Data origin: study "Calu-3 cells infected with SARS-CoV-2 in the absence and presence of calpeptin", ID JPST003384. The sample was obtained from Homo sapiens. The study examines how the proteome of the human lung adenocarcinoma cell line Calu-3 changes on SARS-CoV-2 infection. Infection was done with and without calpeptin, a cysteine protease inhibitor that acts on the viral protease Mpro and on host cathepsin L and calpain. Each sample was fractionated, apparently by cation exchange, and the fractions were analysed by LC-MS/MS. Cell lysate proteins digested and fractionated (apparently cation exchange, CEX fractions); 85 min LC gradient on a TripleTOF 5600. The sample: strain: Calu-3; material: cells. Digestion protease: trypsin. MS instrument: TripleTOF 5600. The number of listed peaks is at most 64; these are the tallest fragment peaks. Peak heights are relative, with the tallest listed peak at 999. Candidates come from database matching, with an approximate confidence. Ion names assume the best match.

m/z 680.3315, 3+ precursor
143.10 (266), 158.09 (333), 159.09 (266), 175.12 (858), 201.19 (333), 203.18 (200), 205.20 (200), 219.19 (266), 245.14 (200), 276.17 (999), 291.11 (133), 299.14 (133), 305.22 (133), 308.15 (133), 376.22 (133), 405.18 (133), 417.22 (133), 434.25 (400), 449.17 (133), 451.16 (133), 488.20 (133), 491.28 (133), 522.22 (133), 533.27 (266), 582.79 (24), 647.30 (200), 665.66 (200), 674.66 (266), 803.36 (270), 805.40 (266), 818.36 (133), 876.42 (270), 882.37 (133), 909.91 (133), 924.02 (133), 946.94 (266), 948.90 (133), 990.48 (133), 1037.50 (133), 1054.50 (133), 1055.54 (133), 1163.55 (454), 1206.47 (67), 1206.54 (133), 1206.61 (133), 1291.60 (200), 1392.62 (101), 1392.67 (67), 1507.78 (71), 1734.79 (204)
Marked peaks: 175.12 [y1] | 276.17 [y2] | 533.27 [y4] | 647.30 [y5] | 805.40 [y7] | 876.42 [y8] | 990.48 [y9] | 1206.54 [y11] | 1392.62 [y13] | 803.36 [y15^2] | 434.25 [b1] | 491.28 [b2] | 417.22 [b5^2] | 1163.55 [b8] | 1291.60 [b10] | 1392.67 [b11] | 674.66 [precursor-17^3]
Ranked matches:
1. [+304.2054]-EGRGESENAGTNQETR (99%)
Modified residues: an iTRAQ 8-plex tag on the N-terminus | Monoisotopic mass: 2037.9618 Da | Explained intensity: 49% | Cleavages seen: 12 of 15 | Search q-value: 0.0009 | Organism: Homo sapiens | Measured neutral mass: 2037.973 Da | Order not shown by the fragments: G4-E5, S6-E7, Q13-E14